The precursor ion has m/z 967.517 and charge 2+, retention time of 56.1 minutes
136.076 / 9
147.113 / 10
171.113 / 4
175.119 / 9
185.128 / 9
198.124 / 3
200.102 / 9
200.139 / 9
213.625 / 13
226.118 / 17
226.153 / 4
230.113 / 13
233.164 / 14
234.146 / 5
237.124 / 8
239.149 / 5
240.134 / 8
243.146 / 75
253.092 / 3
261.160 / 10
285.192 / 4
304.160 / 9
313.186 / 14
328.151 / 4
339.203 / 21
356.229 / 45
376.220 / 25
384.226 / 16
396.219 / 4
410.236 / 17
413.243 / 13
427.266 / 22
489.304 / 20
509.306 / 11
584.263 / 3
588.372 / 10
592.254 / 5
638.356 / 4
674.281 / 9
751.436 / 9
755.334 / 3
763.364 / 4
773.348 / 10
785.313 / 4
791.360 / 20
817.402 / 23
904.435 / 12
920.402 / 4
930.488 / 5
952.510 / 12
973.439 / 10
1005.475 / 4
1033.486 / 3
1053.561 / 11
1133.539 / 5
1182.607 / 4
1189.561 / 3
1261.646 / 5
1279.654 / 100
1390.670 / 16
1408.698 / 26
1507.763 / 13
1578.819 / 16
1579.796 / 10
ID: AK(+43.01)IAVEPETGGSYVITQK - very likely, 90%
Mods: carbamylation on K2
Monoisotopic mass: 1933.0157 Da
Organism: Dreissena polymorpha
Stretches of unproven order: A1-K2, G10-S12, T16-Q17
Assigned peaks: 1279.654 is y(12); 243.146 is b(2); 356.229 is b(3); 1408.698 is y(13); 376.220 is y(3); 427.266 is b(4); 339.203 is b(3)-NH3; 489.304 is y(4); 410.236 is b(4)-NH3; 226.118 is b(2)-NH3; 413.243 is IAVE internal; 230.113 is TQ internal; 1507.763 is y(14); 952.510 is y(9); 1053.561 is y(10); 509.306 is b(5)-NH3; 588.372 is y(5); 147.113 is y(1); 136.076 is imm Y; 751.436 is y(6); 185.128 is IA internal; 1261.646 is y(12)-H2O; 1182.607 is y(11); 285.192 is K(+43.01)I internal; 328.151 is PET internal; 171.113 is AV internal; 638.356 is b(6)-NH3

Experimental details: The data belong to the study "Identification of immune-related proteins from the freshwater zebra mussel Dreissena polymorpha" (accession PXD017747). Species sampled: Dreissena polymorpha. The digestion used trypsin. Spectra from Q Exactive HF.